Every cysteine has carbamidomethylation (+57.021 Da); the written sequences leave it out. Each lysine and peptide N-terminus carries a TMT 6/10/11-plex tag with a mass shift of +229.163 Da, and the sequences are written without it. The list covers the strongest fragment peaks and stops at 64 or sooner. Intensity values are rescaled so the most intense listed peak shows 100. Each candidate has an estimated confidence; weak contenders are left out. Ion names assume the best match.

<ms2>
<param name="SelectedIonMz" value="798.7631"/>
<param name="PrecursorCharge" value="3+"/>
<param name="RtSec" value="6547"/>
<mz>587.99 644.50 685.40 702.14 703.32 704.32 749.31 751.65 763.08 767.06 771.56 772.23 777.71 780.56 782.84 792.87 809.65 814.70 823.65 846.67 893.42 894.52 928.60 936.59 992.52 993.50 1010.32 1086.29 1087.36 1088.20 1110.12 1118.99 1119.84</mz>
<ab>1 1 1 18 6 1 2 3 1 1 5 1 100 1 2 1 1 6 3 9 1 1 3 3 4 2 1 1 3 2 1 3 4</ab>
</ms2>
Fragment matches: 702.14: b10 2+ | 846.67: y12 2+ | 992.52: y7 | 751.65: b11 2+ | 823.65: b13 2+ | 936.59: b15 2+ | 993.50: y7 13C
Candidates:
#1 GTAEDGGKLDVGSPEM(ox)K - very strong
Precursor error: -1.8 ppm | Share of listed intensity explained: 21% | Cleavages seen: 5 of 16 | From protein: B-cell receptor-associated protein (Bcap31, A0A0G2JXK2) | Position in protein: 194-210

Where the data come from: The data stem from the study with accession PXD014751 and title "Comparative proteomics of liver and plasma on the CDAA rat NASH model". Taxon: Rattus norvegicus. Sample details: strain: Han Wistar (RjHan:WI); time: 12 weeks on diet; diet: CDAA and CSAA animals mixed in one TMT plex. The digestion used trypsin. Data were collected with CID fragmentation on Orbitrap Fusion Lumos. Fragments were measured at unit resolution, so match them within 0.5 m/z.